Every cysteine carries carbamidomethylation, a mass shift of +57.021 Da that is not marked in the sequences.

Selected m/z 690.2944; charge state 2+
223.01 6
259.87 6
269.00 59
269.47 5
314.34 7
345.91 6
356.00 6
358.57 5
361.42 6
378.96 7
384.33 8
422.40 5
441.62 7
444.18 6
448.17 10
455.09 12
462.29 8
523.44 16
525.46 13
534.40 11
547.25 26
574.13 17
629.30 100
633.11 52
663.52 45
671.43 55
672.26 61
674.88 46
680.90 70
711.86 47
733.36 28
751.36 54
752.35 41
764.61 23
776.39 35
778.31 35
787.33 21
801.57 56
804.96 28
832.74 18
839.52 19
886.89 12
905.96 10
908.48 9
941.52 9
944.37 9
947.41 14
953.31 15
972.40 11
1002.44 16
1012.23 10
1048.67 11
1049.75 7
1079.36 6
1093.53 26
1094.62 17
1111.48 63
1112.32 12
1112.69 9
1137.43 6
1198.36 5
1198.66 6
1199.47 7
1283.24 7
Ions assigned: 269.00 (y2+ +SY); 455.09 (y4+ +SV); 629.30 (y6+ +SS); 787.33 (y8+ +SA); 947.41 (y9+ +C); 751.36 (b7+); 1111.48 (b11+); 1198.66 (b12+ +S); 733.36 (b7-H2O+); 1093.53 (b11-H2O+); 680.90 (p-H2O++); 1094.62 (b11-H2O+ isotope); 1112.32 (b11+ isotope)
Peptide candidates:
  VTMTCSASSSVSY [high]
Elemental formula: C55H90N14O23S2 | Theoretical neutral mass: 1378.5745 Da | Bonds covered: 6 of 12 | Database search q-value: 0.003 | Precursor neutral mass: 1378.574 Da | Cleavage: one end was not made by the enzyme | Stretches of unproven order: V1-T4, S6-A7, S10-V11

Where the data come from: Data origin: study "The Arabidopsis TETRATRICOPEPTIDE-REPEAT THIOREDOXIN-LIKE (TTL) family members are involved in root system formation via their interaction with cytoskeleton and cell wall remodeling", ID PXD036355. The sample was prepared from Arabidopsis thaliana. Sample conditions: material: seedlings (2-week-old); extract: anti-GFP immunoprecipitate. Digested with trypsin. Analysis was carried out on Orbitrap Fusion. Expect fragment mass errors of up to 0.5 m/z.